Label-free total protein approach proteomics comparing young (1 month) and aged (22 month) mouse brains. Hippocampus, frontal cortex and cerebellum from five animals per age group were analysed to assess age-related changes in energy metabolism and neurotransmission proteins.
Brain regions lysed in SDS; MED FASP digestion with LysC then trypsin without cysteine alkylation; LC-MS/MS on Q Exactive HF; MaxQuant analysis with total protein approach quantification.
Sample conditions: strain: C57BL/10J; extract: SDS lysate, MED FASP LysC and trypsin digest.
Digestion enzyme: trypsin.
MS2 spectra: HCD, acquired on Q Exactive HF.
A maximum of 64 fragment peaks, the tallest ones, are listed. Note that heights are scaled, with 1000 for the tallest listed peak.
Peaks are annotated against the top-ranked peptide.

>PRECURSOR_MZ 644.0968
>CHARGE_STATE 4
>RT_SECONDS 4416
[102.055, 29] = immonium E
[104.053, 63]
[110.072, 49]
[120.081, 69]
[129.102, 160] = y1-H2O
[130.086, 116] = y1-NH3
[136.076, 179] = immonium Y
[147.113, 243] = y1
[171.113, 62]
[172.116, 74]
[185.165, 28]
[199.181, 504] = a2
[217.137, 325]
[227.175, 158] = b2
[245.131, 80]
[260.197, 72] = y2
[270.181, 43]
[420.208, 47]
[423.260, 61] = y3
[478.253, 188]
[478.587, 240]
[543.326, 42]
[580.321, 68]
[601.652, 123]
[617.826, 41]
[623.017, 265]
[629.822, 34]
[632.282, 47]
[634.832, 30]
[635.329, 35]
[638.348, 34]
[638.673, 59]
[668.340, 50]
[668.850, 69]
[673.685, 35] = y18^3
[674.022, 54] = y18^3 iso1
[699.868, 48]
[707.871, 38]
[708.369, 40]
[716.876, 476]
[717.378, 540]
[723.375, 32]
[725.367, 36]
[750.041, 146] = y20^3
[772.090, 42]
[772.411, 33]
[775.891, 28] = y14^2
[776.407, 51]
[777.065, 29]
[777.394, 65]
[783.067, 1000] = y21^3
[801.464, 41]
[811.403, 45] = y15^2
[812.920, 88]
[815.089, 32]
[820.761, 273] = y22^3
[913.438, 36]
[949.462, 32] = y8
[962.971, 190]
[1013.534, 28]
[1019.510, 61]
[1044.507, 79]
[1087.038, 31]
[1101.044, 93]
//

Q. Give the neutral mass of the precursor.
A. The m/z less the proton mass (1.00728), all multiplied by 4, is 2572.358 Da.

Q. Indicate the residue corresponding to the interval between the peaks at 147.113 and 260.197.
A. The match is leucine or isoleucine (L/I): gap 113.084, residue mass 113.084.

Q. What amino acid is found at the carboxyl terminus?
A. That is lysine (K).

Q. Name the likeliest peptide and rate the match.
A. IIVNDRQLACARIASPEGQDYLK, 99%